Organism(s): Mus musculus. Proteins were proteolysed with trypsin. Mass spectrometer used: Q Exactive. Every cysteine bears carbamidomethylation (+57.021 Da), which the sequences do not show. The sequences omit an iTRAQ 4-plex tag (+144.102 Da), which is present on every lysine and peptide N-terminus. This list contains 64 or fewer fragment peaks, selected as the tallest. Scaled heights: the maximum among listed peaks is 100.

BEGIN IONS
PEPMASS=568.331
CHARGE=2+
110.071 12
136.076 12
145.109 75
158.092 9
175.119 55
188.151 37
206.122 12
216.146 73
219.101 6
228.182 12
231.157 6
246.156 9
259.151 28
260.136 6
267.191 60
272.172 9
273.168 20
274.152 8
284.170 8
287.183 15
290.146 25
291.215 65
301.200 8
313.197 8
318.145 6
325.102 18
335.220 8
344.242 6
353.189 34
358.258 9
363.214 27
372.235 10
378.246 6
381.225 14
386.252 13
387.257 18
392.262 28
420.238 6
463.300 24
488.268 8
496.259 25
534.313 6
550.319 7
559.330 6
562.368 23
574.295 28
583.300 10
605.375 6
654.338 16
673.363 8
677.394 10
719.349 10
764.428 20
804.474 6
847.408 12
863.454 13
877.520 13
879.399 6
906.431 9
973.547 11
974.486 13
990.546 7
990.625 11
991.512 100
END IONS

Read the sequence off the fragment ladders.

Precursor record: m/z 568.331 | charge 2+ | neutral mass 1134.647 Da.

y series, read from the C-terminus, starting from water plus a proton (19.018):
y1 291.215: +272.197 = K(+144.10)
y2 392.262: +101.047 = T
y3 463.300: +71.038 = A
y4 562.368: +99.068 = V
y5 677.394: +115.026 = D
y6 764.428: +87.034 = S
Remaining mass between the last y ion and MH+: 371.23 = tentatively A + R, or L/I + N, or Q + V, after taking off the terminal +144.10, order unknown

In the b series, reading runs from the N-terminus and begins at a proton (1.007):
b1 259.151: +258.144 = N with the terminal +144.10
b2 372.235: +113.084 = L/I
b4 574.295: +202.060 = tentatively A + M, or D + S, order unknown
b5 673.363: +99.068 = V
Delta mass, final b ion to full peptide (MH+ minus water): 444.28 = residues not identified by this step

The match is the peptide NLSDVATK. Its calculated mass is 1134.649 Da. These steps cannot tell L from I.

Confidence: confident
Assigned peaks:
ion	m/z
y1	291.215
y2	392.262
y3	463.300
y4	562.368
y5	677.394
y6	764.428
b1	259.151
b2	372.235
b4	574.295
b5	673.363
a1	231.157
a2	344.242
parent-H2O^2	559.330
cleaved tag	145.109